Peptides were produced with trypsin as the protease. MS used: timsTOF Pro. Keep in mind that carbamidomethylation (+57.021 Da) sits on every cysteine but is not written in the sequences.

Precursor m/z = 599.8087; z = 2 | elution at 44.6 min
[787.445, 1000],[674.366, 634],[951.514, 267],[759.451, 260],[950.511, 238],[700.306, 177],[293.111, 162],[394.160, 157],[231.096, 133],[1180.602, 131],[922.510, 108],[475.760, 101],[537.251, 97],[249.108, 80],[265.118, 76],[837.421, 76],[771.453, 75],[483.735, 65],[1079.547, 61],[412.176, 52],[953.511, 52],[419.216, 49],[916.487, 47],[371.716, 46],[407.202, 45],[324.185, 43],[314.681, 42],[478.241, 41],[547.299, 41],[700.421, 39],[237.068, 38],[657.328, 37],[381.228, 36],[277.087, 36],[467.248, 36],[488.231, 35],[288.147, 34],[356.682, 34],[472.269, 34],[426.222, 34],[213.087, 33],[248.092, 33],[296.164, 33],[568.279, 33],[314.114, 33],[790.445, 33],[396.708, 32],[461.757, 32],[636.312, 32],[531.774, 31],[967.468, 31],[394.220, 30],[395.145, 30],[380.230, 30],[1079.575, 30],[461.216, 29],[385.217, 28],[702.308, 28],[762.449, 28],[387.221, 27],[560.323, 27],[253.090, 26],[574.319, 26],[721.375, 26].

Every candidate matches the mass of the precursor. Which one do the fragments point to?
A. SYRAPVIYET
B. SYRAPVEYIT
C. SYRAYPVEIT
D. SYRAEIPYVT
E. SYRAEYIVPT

SYRAPVIYET, labeled A. Match counts for b and y ions: 12 for A, 7 for B, 7 for C, 4 for D and 4 for E.

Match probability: 99%
What each peak is: y2 at 249.11 | y3 at 412.18 | y6 at 721.38 | b3 at 407.20 | b4 at 478.24 | b5++ at 288.15 | b6 at 674.37 | b7 at 787.45 | b7++ at 394.22 | b8 at 950.51 | b8++ at 475.76 | b9 at 1079.55 | y2-H2O at 231.10 | y3-H2O at 394.16 | b4-NH3 at 461.22 | b6-NH3 at 657.33 | b7-H2O++ at 385.22 | b8-NH3++ at 467.25 | b9-NH3++ at 531.77 | a7 at 759.45 | a8 at 922.51 | internal YE-CO at 265.12 | internal YE at 293.11 | b8 isotope at 951.51